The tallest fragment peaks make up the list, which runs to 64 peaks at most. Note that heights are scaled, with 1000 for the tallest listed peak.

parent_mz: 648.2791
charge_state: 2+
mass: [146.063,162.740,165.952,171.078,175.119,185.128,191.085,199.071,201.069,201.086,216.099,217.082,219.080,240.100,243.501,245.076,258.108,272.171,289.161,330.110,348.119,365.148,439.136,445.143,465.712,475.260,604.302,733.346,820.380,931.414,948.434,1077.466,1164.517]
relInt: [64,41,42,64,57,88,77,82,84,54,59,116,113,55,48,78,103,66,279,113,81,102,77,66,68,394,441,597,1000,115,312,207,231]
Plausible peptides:
  MSEQSEESVGGR [99%]
Molecular formula: C49H82N16O23S
Calculated monoisotopic mass: 1294.5459 Da
Error: -1.8 ppm
Explained intensity: 84%
Cleavages seen: 9 of 11
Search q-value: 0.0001
Protein: LIM domain and actin-binding protein 1 (LIMA1, Q9UHB6)
Observed mass: 1294.544 Da
Termini: one end was not made by the enzyme
Annotated peaks: y8 820.380, y7 733.346, y6 604.302, y5 475.260, y9 948.434, y3 289.161, y11 1164.517, y10 1077.466, int SE 217.082, y9-NH3 931.414, b3-H2O 330.110, b2 219.080, int EQ 258.108, b2-H2O 201.069, int SE-H2O 199.071, b3 348.119, a2 191.085, y9-H2O++ 465.712, int QS 216.099, y1 175.119

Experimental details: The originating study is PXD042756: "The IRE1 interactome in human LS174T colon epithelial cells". This sample is of Homo sapiens origin. Digestion enzyme: trypsin. Mass spectrometer used: Q Exactive. The peak lists were processed by MaxQuant, which moves fragments of known charge to their 1+ m/z.